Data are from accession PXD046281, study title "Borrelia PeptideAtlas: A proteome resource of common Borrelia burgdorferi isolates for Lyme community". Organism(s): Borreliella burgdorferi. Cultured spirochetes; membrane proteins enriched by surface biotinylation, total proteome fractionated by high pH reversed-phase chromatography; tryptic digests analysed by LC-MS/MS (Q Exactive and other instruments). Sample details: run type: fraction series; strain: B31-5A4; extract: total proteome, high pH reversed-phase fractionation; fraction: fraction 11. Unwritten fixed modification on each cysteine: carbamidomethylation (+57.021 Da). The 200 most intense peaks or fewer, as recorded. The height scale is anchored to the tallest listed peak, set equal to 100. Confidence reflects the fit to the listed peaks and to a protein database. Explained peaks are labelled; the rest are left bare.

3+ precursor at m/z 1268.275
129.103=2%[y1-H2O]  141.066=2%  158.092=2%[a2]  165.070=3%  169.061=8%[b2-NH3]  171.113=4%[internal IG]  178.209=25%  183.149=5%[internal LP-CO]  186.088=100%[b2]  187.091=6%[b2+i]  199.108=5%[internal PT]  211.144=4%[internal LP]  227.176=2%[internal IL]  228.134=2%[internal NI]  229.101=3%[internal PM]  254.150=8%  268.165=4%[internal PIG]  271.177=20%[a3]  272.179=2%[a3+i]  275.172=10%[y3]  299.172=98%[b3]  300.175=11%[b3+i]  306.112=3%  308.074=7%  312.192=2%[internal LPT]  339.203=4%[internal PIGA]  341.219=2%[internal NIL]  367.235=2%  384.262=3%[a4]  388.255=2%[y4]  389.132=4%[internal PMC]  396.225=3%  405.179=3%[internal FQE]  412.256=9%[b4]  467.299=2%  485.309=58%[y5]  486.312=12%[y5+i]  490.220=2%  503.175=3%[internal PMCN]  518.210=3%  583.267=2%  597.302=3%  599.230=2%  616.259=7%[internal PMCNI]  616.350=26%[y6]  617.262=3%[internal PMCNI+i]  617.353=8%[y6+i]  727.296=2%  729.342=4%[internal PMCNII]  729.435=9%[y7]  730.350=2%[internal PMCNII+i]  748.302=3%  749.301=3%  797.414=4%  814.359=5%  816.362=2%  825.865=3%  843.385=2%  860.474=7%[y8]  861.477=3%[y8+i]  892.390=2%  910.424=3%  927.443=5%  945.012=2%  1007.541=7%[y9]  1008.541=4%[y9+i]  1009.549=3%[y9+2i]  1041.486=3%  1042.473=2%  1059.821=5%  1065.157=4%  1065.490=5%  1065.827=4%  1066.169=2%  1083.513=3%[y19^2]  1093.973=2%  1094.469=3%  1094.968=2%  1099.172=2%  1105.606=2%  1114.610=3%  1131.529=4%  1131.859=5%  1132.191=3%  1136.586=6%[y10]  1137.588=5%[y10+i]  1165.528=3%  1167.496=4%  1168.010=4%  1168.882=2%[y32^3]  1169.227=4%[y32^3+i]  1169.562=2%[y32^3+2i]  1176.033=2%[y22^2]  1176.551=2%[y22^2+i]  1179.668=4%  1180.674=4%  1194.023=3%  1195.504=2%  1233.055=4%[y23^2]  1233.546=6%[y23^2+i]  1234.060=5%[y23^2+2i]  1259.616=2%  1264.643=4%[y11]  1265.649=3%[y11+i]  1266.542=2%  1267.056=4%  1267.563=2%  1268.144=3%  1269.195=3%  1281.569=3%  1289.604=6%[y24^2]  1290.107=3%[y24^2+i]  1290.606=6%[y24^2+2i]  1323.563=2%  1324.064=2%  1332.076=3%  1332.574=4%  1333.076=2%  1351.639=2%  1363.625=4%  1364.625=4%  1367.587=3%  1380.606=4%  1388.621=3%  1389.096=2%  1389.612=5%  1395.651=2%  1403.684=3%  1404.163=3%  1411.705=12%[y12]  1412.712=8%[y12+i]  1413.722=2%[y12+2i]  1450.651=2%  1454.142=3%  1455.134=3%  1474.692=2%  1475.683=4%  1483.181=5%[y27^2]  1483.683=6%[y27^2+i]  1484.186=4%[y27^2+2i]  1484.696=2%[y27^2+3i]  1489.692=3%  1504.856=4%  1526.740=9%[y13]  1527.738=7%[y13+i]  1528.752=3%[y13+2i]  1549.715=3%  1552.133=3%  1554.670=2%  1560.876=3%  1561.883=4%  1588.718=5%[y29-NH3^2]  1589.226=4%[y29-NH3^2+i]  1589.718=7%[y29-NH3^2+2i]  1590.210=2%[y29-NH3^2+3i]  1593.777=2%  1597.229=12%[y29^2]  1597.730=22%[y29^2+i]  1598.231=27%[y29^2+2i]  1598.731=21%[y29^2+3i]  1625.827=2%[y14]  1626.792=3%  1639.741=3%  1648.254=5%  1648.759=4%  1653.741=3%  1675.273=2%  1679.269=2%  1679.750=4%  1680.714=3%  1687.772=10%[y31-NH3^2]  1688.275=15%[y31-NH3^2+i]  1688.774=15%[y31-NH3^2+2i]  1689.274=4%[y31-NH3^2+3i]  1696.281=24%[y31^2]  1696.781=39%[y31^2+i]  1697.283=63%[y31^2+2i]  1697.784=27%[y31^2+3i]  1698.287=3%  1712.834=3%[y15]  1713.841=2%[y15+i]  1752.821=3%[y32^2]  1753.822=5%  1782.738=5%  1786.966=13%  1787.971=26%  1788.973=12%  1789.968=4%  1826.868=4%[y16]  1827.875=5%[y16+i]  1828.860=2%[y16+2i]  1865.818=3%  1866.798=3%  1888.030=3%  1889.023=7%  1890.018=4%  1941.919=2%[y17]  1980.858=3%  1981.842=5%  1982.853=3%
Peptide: ANILPTPMCNIINGGAHSDNSVDFQEFMIMPIGAK
Confidence in the match: 0.99
Modifications: only the fixed ones | Calculated mass: 3801.7987 Da | Explained intensity: 69% | Bonds covered: 24 of 34 | Neutral mass: 3801.803 Da | Residues the ladder does not order: A1-N2, P5-T6, P7-M8, C9-I11, G14-A16, H17-S18, G33-K35